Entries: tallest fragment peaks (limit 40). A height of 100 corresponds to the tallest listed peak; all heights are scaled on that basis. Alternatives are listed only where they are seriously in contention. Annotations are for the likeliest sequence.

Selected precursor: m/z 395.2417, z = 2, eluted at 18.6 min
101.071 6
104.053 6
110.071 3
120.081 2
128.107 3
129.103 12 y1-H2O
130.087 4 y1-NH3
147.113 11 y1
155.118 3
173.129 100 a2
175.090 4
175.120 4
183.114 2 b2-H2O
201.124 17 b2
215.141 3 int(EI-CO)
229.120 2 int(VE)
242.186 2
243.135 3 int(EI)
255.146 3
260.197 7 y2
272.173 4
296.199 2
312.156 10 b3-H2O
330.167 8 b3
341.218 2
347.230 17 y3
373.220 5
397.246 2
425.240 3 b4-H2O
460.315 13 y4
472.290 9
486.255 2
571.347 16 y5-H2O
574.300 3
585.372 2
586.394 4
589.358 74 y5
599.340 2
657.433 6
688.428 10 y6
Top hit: TVEISIK
Confidence: 0.99
PTMs: none | Elemental formula: C35H64N8O12 | Calculated mass: 788.4644 Da | Precursor mass error: +5.7 ppm | Share of listed intensity explained: 80% | Bonds covered: 6 of 6 | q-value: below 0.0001 | Order not shown by the fragments: none
Further peaks fit a co-eluting peptide: LKDEILVTPR (3+, m/z 395.24): y1 (175.120), b2 (242.186), y2 (272.173), y3 (373.220), y4 (472.290), b4 (486.255), y5 (585.372), b5 (599.340)

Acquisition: The study covers Nitratidesulfovibrio vulgaris str. Hildenborough and Methanococcus maripaludis S2. The sample: material: whole cells; medium: CCMA medium, anaerobic, 37 °C; time: stationary phase. The enzyme used for digestion was trypsin. Spectra from Orbitrap Exploris 480, fragmentation method HCD.